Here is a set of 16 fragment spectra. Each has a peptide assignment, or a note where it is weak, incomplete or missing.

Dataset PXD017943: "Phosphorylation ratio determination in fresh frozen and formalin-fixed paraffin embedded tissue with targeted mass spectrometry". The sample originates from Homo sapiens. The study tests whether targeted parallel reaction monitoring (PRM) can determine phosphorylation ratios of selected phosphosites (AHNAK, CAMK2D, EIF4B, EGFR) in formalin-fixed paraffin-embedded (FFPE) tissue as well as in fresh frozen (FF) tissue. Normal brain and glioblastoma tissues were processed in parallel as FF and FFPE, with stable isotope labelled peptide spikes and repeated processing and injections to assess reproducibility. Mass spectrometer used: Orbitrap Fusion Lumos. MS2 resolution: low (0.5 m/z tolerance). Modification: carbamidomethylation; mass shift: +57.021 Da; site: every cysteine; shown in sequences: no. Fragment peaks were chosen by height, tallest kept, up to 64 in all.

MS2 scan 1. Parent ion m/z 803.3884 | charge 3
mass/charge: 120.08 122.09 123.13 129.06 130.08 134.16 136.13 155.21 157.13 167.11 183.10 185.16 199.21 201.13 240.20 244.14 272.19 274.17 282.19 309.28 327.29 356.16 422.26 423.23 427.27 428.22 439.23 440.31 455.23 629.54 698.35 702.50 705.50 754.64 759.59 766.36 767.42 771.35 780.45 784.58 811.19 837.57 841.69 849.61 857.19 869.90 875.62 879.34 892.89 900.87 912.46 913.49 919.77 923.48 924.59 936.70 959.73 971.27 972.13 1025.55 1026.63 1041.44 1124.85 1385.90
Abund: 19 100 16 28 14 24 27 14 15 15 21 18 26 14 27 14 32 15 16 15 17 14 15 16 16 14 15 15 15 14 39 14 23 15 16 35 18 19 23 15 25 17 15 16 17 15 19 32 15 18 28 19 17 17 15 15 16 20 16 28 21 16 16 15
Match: no peptide assigned

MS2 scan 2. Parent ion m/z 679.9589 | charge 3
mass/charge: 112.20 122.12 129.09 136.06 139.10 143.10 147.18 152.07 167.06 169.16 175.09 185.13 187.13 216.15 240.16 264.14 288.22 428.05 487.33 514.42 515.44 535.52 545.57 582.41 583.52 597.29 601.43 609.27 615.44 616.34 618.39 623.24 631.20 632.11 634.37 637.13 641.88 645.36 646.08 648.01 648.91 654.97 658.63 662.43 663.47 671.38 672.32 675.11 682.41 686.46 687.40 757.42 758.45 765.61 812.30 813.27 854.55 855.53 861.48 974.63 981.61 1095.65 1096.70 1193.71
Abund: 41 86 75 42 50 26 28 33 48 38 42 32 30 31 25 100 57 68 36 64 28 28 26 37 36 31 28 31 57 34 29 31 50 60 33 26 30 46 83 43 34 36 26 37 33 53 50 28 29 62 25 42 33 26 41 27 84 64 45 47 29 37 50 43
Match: GNKS[+79.9663]PSPPDGS[+79.9663]PAATPEIR - low; alternatively GNKS[+79.9663]PS[+79.9663]PPDGSPAATPEIR - very low; alternatively GNKSPS[+79.9663]PPDGS[+79.9663]PAATPEIR - very low
Protein match: Myc box-dependent-interacting protein 1 (BIN1, O00499)
Peak annotations (first sequence): 175.09 = y(1), 288.22 = y(2), 514.42 = y(4), 615.44 = y(5), 686.46 = y(6), 757.42 = y(7), 854.55 = y(8), 1193.71 = y(11), 597.29 = y(11)^2, 646.08 = y(12)^2, 637.13 = y(12)-18^2, 185.13 = b(4)-98^2, 515.44 = y(4)+i, 687.40 = y(6)+i

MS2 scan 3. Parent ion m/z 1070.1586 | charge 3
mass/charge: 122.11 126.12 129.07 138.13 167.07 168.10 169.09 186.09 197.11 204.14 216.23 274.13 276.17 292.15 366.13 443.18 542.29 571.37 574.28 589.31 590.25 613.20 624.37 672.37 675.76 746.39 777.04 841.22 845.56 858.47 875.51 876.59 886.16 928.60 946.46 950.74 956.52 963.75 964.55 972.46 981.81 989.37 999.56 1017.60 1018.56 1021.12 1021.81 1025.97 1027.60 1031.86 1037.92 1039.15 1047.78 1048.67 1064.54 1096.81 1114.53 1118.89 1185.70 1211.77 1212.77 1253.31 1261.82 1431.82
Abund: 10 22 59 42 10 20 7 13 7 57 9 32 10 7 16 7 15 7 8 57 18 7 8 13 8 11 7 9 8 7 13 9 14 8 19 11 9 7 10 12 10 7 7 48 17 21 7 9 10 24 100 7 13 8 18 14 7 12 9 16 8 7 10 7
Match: KGEGTTTAEAAPATGSKPDEPGKAGET[+79.9663]PSEEK - high
Monoisotopic mass: 3207.4456 Da | Intensity explained: 56% | Protein match: Neuromodulin (GAP43, P17677)
Peak annotations: 276.17 = y(2), 589.31 = y(5), 956.52 = y(8), 1096.81 = y(21)^2, 845.56 = y(25)^3, 186.09 = b(2), 574.28 = b(6), 746.39 = b(8), 875.51 = b(9), 946.46 = b(10), 1017.60 = b(11), 1185.70 = b(13), 886.16 = b(19)^2, 950.74 = b(20)^2, 129.07 = y(1)-18, 571.37 = y(5)-18, 777.04 = y(15)-98^2, 841.22 = y(16)-98^2, 963.75 = y(19)-98^2, 168.10 = b(2)-18, 928.60 = b(10)-18, 1261.82 = b(27)-98^2, 672.37 = y(6)-98 or b(15)^2, 1047.78 = y(21)-98^2 or y(20)^2, 1118.89 = y(23)-98^2 or b(24)-17^2, 1037.92 = precursor-98^3, 1064.54 = precursor-18^3, 590.25 = y(5)+i, 876.59 = b(9)+i, 1018.56 = b(11)+i

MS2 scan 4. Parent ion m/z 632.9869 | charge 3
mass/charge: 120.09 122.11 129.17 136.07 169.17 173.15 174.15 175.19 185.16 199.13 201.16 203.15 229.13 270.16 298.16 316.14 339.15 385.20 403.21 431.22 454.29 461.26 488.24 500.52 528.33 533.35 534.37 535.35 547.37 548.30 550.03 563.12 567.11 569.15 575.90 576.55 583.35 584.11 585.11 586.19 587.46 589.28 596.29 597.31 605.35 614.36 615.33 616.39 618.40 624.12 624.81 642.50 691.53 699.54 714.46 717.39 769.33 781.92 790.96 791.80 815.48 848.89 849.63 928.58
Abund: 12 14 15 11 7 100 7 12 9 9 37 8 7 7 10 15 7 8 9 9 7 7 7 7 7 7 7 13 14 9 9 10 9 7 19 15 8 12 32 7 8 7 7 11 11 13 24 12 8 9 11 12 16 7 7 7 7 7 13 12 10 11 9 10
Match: SLDSLDPAGLLTS[+79.9663]PKFR - high
Monoisotopic mass: 1895.9394 Da | Intensity explained: 44% | Protein match: Disks large-associated protein 1 (DLGAP1, O14490)
Peak annotations: 175.19 = y(1), 547.37 = y(4), 714.46 = y(5), 815.48 = y(6), 928.58 = y(7), 550.03 = y(9)^2, 691.53 = y(12)^2, 848.89 = y(15)^2, 201.16 = b(2), 316.14 = b(3), 403.21 = b(4), 717.39 = y(6)-98, 642.50 = y(12)-98^2, 298.16 = b(3)-18, 385.20 = b(4)-18, 583.35 = b(12)-18^2, 173.15 = a(2), 585.11 = y(11)-98^2 or y(10)^2, 120.09 = immonium F

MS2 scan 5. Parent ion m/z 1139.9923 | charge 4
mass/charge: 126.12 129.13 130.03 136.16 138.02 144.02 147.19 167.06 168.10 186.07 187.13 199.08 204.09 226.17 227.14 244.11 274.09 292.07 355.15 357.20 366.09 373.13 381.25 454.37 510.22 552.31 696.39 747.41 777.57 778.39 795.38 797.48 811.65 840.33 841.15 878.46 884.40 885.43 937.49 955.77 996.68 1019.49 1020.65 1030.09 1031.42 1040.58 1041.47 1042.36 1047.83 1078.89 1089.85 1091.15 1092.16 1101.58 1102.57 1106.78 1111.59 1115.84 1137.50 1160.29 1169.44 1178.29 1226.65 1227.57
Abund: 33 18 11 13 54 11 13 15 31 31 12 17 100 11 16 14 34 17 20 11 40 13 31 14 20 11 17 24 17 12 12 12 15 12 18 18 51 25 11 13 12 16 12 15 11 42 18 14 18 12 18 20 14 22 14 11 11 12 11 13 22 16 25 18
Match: unknown

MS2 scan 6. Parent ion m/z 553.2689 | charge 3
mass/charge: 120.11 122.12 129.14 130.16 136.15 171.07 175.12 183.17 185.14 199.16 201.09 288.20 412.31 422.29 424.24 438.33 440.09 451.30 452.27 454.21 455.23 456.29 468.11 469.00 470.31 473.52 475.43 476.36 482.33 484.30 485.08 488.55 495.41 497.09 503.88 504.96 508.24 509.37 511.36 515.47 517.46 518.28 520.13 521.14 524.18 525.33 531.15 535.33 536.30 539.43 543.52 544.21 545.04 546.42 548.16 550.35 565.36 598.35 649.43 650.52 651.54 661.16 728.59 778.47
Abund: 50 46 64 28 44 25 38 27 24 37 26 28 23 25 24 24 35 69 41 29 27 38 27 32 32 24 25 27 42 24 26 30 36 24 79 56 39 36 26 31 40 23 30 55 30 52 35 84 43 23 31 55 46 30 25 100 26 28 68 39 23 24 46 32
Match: S[+79.9663]DGLRSPSEVVYLR - low; alternatively SDGLRS[+79.9663]PSEVVYLR - very low; alternatively SDGLRSPS[+79.9663]EVVYLR - very low
Protein match: Metal transporter CNNM1 (CNNM1, Q9NRU3)
Peak annotations (first sequence): 175.12 = y(1), 288.20 = y(2), 451.30 = y(3), 550.35 = y(4), 649.43 = y(5), 778.47 = y(6), 525.33 = y(9)^2, 185.14 = b(2)-98, 511.36 = b(5)-98, 598.35 = b(6)-98, 456.29 = b(9)-98^2, 136.15 = immonium Y

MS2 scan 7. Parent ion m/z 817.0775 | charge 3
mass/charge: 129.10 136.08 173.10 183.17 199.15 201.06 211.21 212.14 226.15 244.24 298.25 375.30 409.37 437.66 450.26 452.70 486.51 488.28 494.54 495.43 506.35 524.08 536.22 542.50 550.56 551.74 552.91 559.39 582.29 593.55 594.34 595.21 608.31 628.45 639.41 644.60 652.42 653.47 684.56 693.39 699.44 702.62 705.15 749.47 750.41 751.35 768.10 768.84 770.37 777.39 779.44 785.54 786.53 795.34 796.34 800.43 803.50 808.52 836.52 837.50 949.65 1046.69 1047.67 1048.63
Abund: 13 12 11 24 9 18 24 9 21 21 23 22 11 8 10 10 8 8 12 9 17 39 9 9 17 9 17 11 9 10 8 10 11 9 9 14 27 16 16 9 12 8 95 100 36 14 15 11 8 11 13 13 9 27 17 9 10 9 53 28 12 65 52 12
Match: LSPFHGSS[+79.9663]PPQSTPLSPPPLTPK - low; alternatively LSPFHGSSPPQST[+79.9663]PLSPPPLTPK - very low; alternatively LSPFHGSSPPQS[+79.9663]TPLSPPPLTPK - very low; alternatively LSPFHGS[+79.9663]SPPQSTPLSPPPLTPK - very low
Protein match: Dedicator of cytokinesis protein 5 (DOCK5, Q9H7D0)
Peak annotations (first sequence): 244.24 = y(2), 652.42 = y(6), 749.47 = y(7), 375.30 = y(7)^2, 836.52 = y(8), 949.65 = y(9), 1046.69 = y(10), 524.08 = y(10)^2, 201.06 = b(2), 298.25 = b(3), 582.29 = b(5), 639.41 = b(6), 608.31 = b(11)^2, 702.62 = b(13)^2, 129.10 = y(1)-18, 226.15 = y(2)-18, 183.17 = b(2)-18, 795.34 = b(8)-98, 559.39 = b(11)-98^2, 173.10 = y(3)^2 or a(2), 750.41 = y(7)+i, 796.34 = b(8)-98+i, 837.50 = y(8)+i, 1047.67 = y(10)+i

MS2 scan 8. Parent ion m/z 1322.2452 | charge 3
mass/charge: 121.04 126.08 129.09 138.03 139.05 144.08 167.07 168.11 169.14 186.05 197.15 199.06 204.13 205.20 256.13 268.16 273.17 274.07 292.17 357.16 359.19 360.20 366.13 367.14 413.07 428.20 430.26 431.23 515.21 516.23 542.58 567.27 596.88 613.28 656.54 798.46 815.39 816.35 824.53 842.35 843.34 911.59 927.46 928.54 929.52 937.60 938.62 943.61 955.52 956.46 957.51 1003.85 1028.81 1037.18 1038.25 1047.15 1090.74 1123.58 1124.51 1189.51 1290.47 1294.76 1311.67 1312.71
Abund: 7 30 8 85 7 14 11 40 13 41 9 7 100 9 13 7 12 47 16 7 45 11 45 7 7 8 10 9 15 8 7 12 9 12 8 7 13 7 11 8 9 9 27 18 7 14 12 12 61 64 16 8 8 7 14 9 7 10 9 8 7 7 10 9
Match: no peptide assigned

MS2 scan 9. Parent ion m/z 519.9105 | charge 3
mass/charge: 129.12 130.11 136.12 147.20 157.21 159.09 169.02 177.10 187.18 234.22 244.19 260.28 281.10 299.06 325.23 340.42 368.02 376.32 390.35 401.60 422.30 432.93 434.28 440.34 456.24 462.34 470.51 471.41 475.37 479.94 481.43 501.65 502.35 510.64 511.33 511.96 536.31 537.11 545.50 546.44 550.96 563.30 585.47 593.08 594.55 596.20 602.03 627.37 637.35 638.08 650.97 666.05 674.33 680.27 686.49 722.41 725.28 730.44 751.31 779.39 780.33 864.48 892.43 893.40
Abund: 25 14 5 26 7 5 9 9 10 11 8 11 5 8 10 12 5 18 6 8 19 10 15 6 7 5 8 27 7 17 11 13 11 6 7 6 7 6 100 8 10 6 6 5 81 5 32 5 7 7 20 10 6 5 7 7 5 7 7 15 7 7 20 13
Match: EGALSRVS[+79.9663]DESLSK - low; alternatively EGALS[+79.9663]RVSDESLSK - low
Protein match: Sodium-dependent phosphate transporter 2 (SLC20A2, Q08357)
Peak annotations (first sequence): 147.20 = y(1), 234.22 = y(2), 434.28 = y(4), 563.30 = y(5), 550.96 = y(9)^2, 594.55 = y(10)^2, 650.97 = y(11)^2, 686.49 = y(12)^2, 187.18 = b(2), 129.12 = y(1)-18, 545.50 = y(10)-98^2, 602.03 = y(11)-98^2, 637.35 = y(12)-98^2, 666.05 = y(13)-98^2, 440.34 = b(5)-18, 159.09 = a(2)

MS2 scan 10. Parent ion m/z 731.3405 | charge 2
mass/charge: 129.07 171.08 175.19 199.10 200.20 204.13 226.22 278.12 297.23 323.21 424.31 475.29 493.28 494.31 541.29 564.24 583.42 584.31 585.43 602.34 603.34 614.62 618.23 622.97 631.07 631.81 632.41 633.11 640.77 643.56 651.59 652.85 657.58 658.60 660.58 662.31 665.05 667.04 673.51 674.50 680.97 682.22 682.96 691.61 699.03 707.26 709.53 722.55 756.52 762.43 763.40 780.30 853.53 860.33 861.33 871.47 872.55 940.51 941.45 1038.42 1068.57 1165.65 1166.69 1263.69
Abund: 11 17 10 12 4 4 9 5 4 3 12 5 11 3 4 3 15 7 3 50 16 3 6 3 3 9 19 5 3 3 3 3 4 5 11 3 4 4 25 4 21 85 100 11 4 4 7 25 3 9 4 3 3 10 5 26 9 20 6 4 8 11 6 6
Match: TPPKS[+79.9663]PGDPSKDR - fairly high; alternatively TPPKSPGDPS[+79.9663]KDR - very low
Monoisotopic mass: 1460.6661 Da | Intensity explained: 60% | Protein match: Tubulin polymerization-promoting protein (TPPP, O94811)
Peak annotations (first sequence): 175.19 = y(1), 602.34 = y(5), 871.47 = y(8), 1038.42 = y(9), 1263.69 = y(11), 632.41 = y(11)^2, 680.97 = y(12)^2, 199.10 = b(2), 424.31 = b(4), 860.33 = b(8), 756.52 = y(7)-18, 853.53 = y(8)-18, 940.51 = y(9)-98, 1068.57 = y(10)-98, 1165.65 = y(11)-98, 583.42 = y(11)-98^2, 631.81 = y(12)-98^2, 278.12 = b(3)-18, 493.28 = b(5)-98, 762.43 = b(8)-98, 171.08 = a(2), 682.22 = precursor-98^2, 722.55 = precursor-18^2, 494.31 = b(5)-98+i, 603.34 = y(5)+i, 763.40 = b(8)-98+i, 861.33 = b(8)+i, 872.55 = y(8)+i, 941.45 = y(9)-98+i

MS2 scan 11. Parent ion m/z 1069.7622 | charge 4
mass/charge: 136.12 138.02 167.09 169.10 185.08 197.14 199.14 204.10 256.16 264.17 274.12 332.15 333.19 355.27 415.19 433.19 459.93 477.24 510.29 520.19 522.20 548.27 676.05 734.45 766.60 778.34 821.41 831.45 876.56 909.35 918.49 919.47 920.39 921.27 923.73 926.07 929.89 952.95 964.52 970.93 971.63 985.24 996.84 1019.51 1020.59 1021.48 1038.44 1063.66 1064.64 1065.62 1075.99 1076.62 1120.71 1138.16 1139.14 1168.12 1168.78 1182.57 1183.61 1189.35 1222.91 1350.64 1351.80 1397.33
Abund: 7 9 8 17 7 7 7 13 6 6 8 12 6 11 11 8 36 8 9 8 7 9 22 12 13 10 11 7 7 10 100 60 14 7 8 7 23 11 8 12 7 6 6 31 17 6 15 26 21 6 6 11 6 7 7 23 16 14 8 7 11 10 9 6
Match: none found

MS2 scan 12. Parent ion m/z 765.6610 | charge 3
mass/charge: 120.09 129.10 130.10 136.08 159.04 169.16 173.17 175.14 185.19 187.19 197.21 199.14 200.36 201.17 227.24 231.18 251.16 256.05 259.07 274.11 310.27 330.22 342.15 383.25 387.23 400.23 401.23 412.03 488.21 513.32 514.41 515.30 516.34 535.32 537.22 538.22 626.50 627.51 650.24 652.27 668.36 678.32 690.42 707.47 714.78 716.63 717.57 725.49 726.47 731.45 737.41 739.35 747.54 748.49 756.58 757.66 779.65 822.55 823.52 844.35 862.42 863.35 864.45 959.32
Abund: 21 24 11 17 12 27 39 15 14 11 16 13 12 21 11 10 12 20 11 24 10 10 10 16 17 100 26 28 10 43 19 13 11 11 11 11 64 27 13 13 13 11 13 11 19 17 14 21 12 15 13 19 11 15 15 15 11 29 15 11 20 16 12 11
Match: DSALQDTDDS[+79.9663]DDDPVLIPGAR - medium; alternatively DSALQDT[+79.9663]DDSDDDPVLIPGAR - very low
Protein match: DDB1- and CUL4-associated factor 6 (DCAF6, Q58WW2)
Peak annotations (first sequence): 175.14 = y(1), 400.23 = y(4), 513.32 = y(5), 626.50 = y(6), 725.49 = y(7), 822.55 = y(8), 274.11 = b(3), 387.23 = b(4), 737.41 = b(13)^2, 383.25 = y(4)-17, 707.47 = y(7)-18, 401.23 = y(4)+i, 514.41 = y(5)+i, 627.51 = y(6)+i, 726.47 = y(7)+i, 823.52 = y(8)+i

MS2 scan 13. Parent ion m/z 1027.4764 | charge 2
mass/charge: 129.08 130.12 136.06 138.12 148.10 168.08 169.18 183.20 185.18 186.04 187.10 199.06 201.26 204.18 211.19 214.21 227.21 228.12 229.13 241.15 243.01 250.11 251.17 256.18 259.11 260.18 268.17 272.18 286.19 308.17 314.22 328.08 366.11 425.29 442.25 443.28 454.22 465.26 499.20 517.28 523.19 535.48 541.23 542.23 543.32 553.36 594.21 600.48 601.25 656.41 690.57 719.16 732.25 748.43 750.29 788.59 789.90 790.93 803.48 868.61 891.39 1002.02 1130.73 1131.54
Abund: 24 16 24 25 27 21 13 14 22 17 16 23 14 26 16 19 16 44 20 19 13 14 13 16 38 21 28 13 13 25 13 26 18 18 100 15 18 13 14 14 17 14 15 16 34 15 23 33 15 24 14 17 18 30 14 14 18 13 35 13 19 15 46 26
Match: DSAPSTPTS[+79.9663]PTEFLTPGLR - fairly high; alternatively DSAPST[+79.9663]PTSPTEFLTPGLR - very low
Monoisotopic mass: 2052.9405 Da | Intensity explained: 30% | Protein match: Sacsin (SACS, Q9NZJ4)
Peak annotations (first sequence): 442.25 = y(4), 543.32 = y(5), 656.41 = y(6), 803.48 = y(7), 517.28 = y(9)^2, 1130.73 = y(10), 748.43 = y(13)^2, 425.29 = y(4)-17, 600.48 = y(11)-98^2, 256.18 = b(3)-18, 541.23 = b(6)-18, 443.28 = y(4)+i, 1131.54 = y(10)+i

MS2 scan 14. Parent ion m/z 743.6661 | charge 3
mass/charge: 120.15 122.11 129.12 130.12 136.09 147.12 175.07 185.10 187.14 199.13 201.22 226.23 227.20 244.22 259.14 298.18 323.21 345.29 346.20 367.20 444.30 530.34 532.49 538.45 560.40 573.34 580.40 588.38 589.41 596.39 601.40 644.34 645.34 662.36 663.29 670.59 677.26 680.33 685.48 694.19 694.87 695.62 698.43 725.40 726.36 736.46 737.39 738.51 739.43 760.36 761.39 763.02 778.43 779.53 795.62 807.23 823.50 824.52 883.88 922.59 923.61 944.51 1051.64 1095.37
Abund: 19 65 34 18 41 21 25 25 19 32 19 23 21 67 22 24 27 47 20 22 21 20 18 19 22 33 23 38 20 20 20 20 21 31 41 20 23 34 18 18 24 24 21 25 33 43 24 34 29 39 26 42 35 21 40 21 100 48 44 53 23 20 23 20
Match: SPLS[+79.9663]PDTPSSEEVSYEVTPK - fairly high; alternatively SPLSPDT[+79.9663]PSSEEVSYEVTPK - very low
Monoisotopic mass: 2227.9774 Da | Intensity explained: 50% | Protein match: Ankyrin-2 (ANK2, Q01484)
Peak annotations (first sequence): 147.12 = y(1), 244.22 = y(2), 345.29 = y(3), 444.30 = y(4), 573.34 = y(5), 736.46 = y(6), 823.50 = y(7), 922.59 = y(8), 1051.64 = y(9), 726.36 = y(13)^2, 185.10 = b(2), 298.18 = b(3), 677.26 = b(6), 778.43 = b(7), 129.12 = y(1)-18, 226.23 = y(2)-18, 367.20 = b(4)-98, 680.33 = b(7)-98, 760.36 = b(7)-18, 645.34 = b(12)-18^2, 694.87 = b(13)-18^2, 698.43 = b(14)-98^2, 944.51 = b(18)-98^2 or b(9)-18, 136.09 = immonium Y, 737.39 = y(6)+i, 779.53 = b(7)+i, 824.52 = y(7)+i, 923.61 = y(8)+i

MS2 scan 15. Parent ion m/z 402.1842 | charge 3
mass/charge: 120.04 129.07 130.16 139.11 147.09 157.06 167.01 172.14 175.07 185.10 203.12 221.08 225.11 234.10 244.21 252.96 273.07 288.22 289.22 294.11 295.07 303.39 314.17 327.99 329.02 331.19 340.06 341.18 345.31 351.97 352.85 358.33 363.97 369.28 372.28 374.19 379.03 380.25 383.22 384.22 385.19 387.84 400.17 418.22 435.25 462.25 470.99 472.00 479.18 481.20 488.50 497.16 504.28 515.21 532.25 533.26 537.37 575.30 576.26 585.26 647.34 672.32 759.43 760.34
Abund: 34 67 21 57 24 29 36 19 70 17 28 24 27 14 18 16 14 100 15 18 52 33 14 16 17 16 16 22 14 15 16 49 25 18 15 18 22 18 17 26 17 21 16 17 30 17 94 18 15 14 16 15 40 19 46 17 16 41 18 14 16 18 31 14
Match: KSDSNAS[+79.9663]FLR - fairly high
Monoisotopic mass: 1203.5285 Da | Intensity explained: 26% | Protein match: Ankyrin-2 (ANK2, Q01484)
Peak annotations: 175.07 = y(1), 288.22 = y(2), 435.25 = y(3), 331.19 = b(3), 418.22 = b(4), 532.25 = b(5), 504.28 = y(4)-98, 314.17 = b(3)-17, 400.17 = b(4)-18, 672.32 = b(7)-98, 585.26 = y(4)-17 or b(6)-18, 120.04 = immonium F, 533.26 = b(5)+i

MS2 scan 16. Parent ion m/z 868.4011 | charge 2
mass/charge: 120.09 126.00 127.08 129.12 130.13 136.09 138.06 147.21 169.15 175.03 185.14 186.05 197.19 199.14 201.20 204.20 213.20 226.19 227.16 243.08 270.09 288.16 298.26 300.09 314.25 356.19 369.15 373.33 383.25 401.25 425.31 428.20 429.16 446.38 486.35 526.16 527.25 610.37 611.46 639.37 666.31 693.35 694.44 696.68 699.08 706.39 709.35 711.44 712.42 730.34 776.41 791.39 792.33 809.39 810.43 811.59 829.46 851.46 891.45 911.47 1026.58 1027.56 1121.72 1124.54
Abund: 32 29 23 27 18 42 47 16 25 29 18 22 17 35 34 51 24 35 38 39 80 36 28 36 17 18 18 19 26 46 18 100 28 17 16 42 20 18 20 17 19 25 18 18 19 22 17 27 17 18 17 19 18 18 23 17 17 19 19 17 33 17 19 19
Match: SSLLLDTVT[+79.9663]SIPSS[+79.9663]R - very low; alternatively SSLLLDTVTS[+79.9663]IPSS[+79.9663]R - very low; alternatively SSLLLDTVT[+79.9663]SIPS[+79.9663]SR - very low; alternatively SSLLLDTVTS[+79.9663]IPS[+79.9663]SR - very low
Protein match: Microtubule-associated protein 1A (MAP1A, P78559)
Peak annotations (first sequence): 429.16 = y(3), 526.16 = y(4), 639.37 = y(5), 288.16 = b(3), 401.25 = b(4), 730.34 = b(7), 829.46 = b(8), 428.20 = y(4)-98, 809.39 = y(7)-98, 1124.54 = y(10)-98, 270.09 = b(3)-18, 383.25 = b(4)-18, 147.21 = a(2), 486.35 = a(5), 175.03 = b(2) or y(1)